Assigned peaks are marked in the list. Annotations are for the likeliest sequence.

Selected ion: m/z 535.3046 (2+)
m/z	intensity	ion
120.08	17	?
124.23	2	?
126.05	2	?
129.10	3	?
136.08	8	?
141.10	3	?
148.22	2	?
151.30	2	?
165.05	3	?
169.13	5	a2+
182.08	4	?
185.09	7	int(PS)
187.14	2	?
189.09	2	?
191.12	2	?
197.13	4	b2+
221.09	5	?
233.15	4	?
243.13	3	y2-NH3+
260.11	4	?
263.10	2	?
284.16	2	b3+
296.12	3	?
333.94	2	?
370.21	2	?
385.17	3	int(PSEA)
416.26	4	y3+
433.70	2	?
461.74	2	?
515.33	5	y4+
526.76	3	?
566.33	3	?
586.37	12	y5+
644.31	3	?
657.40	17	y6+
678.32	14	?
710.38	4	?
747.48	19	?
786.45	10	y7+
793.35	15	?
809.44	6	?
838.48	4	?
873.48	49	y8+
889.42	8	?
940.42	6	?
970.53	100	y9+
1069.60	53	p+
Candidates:
  VPSEAAVRQL: 99%
Mods: none; Precursor mass error: +1.8 ppm; Bonds covered: 7 of 9; Observed mass: 1068.595 Da

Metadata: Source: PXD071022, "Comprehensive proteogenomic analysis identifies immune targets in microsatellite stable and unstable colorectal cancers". Taxon: Homo sapiens. Sample details: material: primary tumor tissue (colon); clinical group: colorectal adenocarcinoma; extract: HLA class I peptides (W6/32 immunoprecipitation). Proteolytic digestion was not part of the sample preparation. Source instrument: Orbitrap Ascend.